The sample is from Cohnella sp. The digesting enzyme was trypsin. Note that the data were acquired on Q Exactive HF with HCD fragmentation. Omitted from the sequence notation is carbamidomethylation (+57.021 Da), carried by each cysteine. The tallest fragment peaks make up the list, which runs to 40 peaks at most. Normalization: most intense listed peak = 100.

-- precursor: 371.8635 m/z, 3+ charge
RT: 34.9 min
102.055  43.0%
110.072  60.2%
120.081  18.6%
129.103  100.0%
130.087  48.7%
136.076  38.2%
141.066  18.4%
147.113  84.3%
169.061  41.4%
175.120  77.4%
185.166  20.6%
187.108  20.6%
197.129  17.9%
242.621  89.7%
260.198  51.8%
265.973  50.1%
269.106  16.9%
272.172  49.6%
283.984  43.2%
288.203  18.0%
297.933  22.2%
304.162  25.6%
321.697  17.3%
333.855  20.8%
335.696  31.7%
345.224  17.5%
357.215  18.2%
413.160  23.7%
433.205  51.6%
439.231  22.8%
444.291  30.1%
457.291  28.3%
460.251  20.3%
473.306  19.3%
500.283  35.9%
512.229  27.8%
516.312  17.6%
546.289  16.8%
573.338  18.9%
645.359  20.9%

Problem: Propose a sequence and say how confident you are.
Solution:
1) SMHGVENVIK, 0.99

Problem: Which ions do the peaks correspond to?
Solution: {"102.055": "imm E", "110.072": "imm H", "129.103": "y1-H2O", "130.087": "y1-NH3", "147.113": "y1", "260.198": "y2", "413.160": "b4", "473.306": "y4", "512.229": "b5"}

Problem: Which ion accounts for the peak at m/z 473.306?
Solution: The peak at m/z 473.306 comes from y4, that is, the last 4 residues (NVIK), charge 1+.

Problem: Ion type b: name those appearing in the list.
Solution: b4 and b5.